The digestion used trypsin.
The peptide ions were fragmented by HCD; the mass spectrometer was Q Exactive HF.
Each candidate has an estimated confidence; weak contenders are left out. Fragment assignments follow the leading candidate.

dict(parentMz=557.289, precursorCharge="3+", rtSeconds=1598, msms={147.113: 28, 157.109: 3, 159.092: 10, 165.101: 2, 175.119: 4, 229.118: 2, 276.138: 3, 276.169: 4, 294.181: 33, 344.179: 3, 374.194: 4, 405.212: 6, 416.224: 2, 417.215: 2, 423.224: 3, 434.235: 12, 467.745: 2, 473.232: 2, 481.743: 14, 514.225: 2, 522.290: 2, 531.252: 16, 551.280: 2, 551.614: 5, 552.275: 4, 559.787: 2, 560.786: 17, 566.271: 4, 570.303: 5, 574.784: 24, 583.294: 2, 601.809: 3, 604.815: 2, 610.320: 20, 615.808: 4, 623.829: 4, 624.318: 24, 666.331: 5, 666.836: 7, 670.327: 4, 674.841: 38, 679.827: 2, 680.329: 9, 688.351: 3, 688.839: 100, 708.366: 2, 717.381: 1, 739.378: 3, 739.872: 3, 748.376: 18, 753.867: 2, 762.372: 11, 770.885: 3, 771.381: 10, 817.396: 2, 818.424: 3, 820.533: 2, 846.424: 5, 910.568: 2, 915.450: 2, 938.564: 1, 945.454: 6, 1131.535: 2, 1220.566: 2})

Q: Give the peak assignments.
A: 147.11: y1, 294.18: y2, 423.22: y3, 522.29: y4, 708.37: y5, 570.30: y8^2, 165.10: b3^2, 416.22: b4, 531.25: b5, 344.18: b6^2, 481.74: b8^2, 574.78: b9^2, 624.32: b10^2, 688.84: b11^2, 762.37: b12^2, 276.17: y2-H2O, 405.21: y3-H2O, 818.42: y6-H2O, 748.38: y12-H2O^2, 514.23: b5-NH3, 670.33: b6-NH3, 817.40: b7-NH3, 945.45: b8-NH3, 473.23: b8-NH3^2, 1131.54: b9-NH3, 566.27: b9-NH3^2, 615.81: b10-NH3^2, 679.83: b11-H2O^2, 680.33: b11-NH3^2, 551.28: prec-H2O^3, 551.61: prec-NH3^3, 229.12: int. VE, 159.09: immonium W

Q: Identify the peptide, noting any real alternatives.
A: RATSN[+0.9840]RFQWVEFK
ID confidence: 99%